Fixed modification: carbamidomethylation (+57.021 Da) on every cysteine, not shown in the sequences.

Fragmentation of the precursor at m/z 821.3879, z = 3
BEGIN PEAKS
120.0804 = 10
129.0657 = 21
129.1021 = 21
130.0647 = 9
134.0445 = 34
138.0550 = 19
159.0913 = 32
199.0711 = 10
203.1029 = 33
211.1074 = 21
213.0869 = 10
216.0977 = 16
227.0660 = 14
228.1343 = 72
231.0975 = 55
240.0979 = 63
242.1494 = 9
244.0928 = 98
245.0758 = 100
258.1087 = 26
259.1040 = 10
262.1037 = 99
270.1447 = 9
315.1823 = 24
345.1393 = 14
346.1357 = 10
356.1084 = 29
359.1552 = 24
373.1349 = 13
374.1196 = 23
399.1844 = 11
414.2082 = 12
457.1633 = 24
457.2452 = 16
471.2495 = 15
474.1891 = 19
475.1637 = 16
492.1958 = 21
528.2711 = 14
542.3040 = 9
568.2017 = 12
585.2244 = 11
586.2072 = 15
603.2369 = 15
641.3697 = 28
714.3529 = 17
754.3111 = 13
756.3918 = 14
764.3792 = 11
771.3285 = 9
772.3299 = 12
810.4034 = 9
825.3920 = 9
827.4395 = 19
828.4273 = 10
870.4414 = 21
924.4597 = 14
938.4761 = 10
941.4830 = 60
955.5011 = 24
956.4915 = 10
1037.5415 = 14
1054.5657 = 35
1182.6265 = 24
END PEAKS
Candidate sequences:
1) VQWKVDNALQSGNSQESVTEQD	99%
Modified residues: none | Molecular formula: C102H160N30O41 | Precursor mass error: +2.5 ppm | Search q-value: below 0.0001 | Precursor neutral mass: 2461.142 Da | Termini: one end was not made by the enzyme | Residues the ladder does not order: V1-Q2, S11-S14, Q15-V18, T19-E20
Peak identities:
y1 134.0445
y2 262.1037
y4 492.1958
b2 228.1343
b3 414.2082
b4 542.3040
b5 641.3697
b6 756.3918
b7 870.4414
b8 941.4830
b8^2+ 471.2495
b9 1054.5657
b10 1182.6265
b14^2+ 764.3792
y2-18 244.0928
y2-17 245.0758
y3-18 373.1349
y3-17 374.1196
y4-18 474.1891
y4-17 475.1637
b2-17 211.1074
b8-17 924.4597
b9-17 1037.5415
internal TE-28 203.1029
internal TE-18 213.0869
internal QS 216.0977
internal TE 231.0975
internal QE-18 240.0979
internal LQ 242.1494
internal QE 258.1087
internal SGN 259.1040
internal WK 315.1823
internal SQE 345.1393
internal SGNS 346.1357
internal TEQ 359.1552
imm. W 159.0913

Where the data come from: Material from Homo sapiens was analysed. The study compares the secreted proteome of human bone marrow mesenchymal stromal cells with that of leukocyte- and platelet-rich fibrin, an established growth-factor therapy, in the context of wound healing and regeneration. Conditioned media from three donors per group were analysed by label-free quantitative proteomics, with an additional pooled sample per group. Sample conditions: material: L-PRF conditioned medium; extract: conditioned medium, 3 kDa ultrafiltration. Digestion: trypsin. Instrument: LTQ Orbitrap Elite (fragmentation by HCD).